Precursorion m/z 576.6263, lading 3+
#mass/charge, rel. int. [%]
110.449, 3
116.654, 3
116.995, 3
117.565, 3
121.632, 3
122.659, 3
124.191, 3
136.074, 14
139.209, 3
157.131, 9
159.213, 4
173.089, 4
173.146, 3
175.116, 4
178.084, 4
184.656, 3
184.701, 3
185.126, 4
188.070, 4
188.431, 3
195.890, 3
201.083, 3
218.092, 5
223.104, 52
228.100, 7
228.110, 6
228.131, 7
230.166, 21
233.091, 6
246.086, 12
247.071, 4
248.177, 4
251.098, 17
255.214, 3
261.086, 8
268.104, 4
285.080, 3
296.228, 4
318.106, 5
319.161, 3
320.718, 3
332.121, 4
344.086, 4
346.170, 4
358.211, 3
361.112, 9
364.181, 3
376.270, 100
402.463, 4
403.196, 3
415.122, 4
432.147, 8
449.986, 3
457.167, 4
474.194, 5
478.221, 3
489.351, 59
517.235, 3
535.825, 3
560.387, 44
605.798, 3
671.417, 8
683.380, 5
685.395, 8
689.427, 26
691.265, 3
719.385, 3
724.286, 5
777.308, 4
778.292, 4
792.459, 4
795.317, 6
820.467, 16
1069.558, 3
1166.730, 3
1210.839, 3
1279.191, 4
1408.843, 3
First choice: SYLNMDAIMEAIK[+229.1629]
ID confidence: 0.99
Other contenders: none
PTMs: a TMT 6/10/11-plex tag on K13 | Formula: C73[13C]4H127N16[15N]O23S2 | Theoretical neutral mass: 1726.8837 Da | Share of listed intensity explained: 75% | Bonds covered: 10 of 12 | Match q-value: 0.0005 | Protein's organism: Mus musculus | Neutral mass: 1726.857 Da
Fragment annotation: {"immonium Y": 136.07, "int AI-CO": 157.13, "int EA-CO": 173.09, "int AI": 185.13, "int EA": 201.08, "int NM-CO": 218.09, "a2": 223.10, "int LN": 228.13, "intact tag": 230.17, "int ME-CO": 233.09, "int NM": 246.09, "int MD": 247.07, "b2": 251.10, "int ME": 261.09, "int MDA": 318.11, "int MEA": 332.12, "b3-H2O": 346.17, "int NMD": 361.11, "b3": 364.18, "y1": 376.27, "int NMDA": 432.15, "int LNMD": 474.19, "b4": 478.22, "y2": 489.35, "y3": 560.39, "y4-H2O": 671.42, "y4": 689.43, "b6": 724.29, "b7-H2O": 777.31, "b7-NH3": 778.29, "b7": 795.32, "y5": 820.47}

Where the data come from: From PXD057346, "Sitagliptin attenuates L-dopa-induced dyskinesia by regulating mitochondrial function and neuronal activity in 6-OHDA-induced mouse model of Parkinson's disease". The sample material stems from Mus musculus. Experimental condition: run type: fraction series; material: striatum; mixed conditions: vehicle + L-dopa and sitagliptin + L-dopa; fraction: fraction 03. Protease for the digest: trypsin. Instrument: Orbitrap Exploris 240 (fragmentation by HCD).